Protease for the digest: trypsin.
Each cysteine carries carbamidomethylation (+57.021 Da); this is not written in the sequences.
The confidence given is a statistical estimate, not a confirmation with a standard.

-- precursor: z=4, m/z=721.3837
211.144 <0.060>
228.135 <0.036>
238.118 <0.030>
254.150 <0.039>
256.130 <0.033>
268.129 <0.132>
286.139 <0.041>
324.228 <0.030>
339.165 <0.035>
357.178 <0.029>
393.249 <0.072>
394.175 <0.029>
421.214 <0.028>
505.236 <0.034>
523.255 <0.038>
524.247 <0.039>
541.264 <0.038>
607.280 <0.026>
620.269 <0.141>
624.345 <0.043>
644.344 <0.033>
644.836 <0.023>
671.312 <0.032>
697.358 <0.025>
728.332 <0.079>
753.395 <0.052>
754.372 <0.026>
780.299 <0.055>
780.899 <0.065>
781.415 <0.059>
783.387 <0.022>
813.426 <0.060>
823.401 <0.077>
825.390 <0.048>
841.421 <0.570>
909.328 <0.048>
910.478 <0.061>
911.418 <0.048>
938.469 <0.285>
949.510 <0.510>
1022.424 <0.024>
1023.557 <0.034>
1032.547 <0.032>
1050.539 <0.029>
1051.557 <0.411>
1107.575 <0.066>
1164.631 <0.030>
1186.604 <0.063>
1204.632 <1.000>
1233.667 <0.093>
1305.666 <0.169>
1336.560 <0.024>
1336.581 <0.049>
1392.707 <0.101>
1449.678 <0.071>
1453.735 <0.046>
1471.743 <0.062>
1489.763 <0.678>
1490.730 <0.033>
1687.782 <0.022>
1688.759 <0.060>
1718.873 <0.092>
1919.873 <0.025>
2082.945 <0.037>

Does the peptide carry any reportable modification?
None to report.

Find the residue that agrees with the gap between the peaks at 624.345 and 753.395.
The distance between the peaks is 129.050, which fits the residue mass of glutamate (E), 129.043.

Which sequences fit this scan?
  LGHSEFGLPILSAAPSTPGTPVESSFKR (confidence 99%)

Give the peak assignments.
- y5, 624.345
- y6 +E, 753.395
- y8 +PV, 949.510
- y9 +T, 1050.539
- y10 +G, 1107.575
- y11 +P, 1204.632
- y12 +T, 1305.666
- y13 +S, 1392.707
- y14 +P, 1489.763
- y15²⁺ +A, 780.899
- y17 +SA, 1718.873
- b5, 524.247
- b6 +F, 671.312
- b7 +G, 728.332
- b8 +L, 841.421
- b8²⁺, 421.214
- b9 +P, 938.469
- b10 +I, 1051.557
- b11 +L, 1164.631
- y9-H2O, 1032.547
- y11-H2O, 1186.604
- y12-H2O²⁺, 644.344
- y12-NH3²⁺, 644.836
- y14-H2O, 1471.743
- b8-H2O, 823.401
- b12-H2O, 1233.667
- a8, 813.426
- a9, 910.478
- a10, 1023.557
- internal LP, 211.144
- internal APS-H2O, 238.118
- internal APS, 256.130
- internal PST-H2O, 268.129
- internal PST, 286.139
- internal LPI, 324.228
- internal APST, 357.178
- internal PSTPGT, 541.264